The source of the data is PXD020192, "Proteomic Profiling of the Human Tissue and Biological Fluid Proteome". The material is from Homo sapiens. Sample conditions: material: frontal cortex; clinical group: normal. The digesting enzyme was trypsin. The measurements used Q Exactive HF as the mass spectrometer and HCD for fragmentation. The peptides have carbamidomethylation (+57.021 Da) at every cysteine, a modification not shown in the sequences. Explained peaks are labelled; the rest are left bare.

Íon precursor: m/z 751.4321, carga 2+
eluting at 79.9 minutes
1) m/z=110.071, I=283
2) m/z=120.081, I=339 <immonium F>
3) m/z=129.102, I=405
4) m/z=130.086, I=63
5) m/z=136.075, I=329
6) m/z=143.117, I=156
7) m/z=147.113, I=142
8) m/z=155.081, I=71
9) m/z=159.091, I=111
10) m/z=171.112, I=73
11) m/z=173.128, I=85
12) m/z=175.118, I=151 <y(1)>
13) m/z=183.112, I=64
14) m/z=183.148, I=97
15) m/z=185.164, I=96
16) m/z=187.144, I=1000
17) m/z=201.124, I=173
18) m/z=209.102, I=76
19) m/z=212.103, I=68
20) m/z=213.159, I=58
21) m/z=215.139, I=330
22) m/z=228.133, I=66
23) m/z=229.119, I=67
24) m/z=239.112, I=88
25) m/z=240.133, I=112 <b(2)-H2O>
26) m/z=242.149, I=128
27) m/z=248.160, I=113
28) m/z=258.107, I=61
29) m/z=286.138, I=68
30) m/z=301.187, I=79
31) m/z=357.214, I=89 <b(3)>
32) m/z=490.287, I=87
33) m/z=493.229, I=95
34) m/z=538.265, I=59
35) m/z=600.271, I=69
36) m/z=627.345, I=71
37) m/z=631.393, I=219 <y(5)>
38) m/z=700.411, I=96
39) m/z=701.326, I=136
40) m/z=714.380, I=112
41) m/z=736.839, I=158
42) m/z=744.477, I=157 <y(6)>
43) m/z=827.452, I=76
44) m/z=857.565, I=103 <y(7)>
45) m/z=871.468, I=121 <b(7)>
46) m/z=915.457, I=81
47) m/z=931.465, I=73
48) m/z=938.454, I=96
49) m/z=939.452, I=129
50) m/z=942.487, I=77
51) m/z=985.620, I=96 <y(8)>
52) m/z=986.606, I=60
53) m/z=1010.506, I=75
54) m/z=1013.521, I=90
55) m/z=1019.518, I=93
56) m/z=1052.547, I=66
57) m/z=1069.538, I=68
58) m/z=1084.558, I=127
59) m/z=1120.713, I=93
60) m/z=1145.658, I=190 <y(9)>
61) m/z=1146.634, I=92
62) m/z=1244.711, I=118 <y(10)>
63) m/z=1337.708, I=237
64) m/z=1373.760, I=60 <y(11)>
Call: KEVCQLLPFLVR 99%
Mods: only the fixed ones; Calculated monoisotopic mass: 1500.8487 Da; Explained intensity: 21%; Backbone bonds with an ion: 8 of 11; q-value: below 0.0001; Source protein: Neurochondrin (NCDN, Q9UBB6); Organism: Homo sapiens; Neutral mass: 1500.850 Da